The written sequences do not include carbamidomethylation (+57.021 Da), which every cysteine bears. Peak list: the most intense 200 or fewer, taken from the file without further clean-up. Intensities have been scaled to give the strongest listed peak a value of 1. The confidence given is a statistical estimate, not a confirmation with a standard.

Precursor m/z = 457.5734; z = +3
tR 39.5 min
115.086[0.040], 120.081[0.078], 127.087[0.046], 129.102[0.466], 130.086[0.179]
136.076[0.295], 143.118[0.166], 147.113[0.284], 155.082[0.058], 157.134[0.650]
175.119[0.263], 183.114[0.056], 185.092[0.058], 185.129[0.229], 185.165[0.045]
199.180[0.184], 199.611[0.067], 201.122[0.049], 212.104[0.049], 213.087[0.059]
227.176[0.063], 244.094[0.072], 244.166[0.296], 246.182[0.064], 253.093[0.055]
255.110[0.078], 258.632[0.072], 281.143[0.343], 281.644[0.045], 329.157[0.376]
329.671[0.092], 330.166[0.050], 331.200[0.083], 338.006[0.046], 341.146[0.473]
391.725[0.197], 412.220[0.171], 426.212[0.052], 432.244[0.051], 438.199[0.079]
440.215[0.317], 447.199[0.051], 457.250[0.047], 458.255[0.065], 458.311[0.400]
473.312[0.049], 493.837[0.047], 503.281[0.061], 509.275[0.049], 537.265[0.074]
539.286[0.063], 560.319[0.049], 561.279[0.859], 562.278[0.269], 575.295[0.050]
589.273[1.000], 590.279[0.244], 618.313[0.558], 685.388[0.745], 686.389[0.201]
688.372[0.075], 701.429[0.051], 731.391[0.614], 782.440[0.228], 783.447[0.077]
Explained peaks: y1 (147.113) | y2 (246.182) | y4 (473.312) | y6 (685.388) | y7 (782.440) | y7^2 (391.725) | b3 (329.157) | b4 (426.212) | b5 (589.273) | y1-H2O (129.102) | y1-NH3 (130.086) | b2-NH3 (255.110) | a5 (561.279) | int. PDQ (341.146) | int. PPDQ (438.199) | int. PDQV (440.215) | int. PPDQV (537.265) | int. PDQVV (539.286) | Y immonium (136.076) | a5 isotope (562.278) | b5 isotope (590.279) | y6 isotope (686.389) | y7 isotope (783.447)
Top candidate: DRGPYPPDQVVK, very strong
Modifications: none; Chemical formula: C61H95N17O19; Precursor mass error: -0.5 ppm; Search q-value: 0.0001; Protein match: DUF3700 domain-containing protein (A0A3Q7I7U0); Residues: 115-126; Organism: Solanum lycopersicum; Order not fixed by the main ion series: D1-G3, P7-D8, Q9-V10

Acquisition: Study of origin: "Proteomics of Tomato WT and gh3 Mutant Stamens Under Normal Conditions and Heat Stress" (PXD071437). Biological source: Solanum lycopersicum. Conditions of this sample: strain: Micro-Tom; material: stamens from 10 mm floral buds. Peptides were generated by digestion with trypsin. Measured on Q Exactive.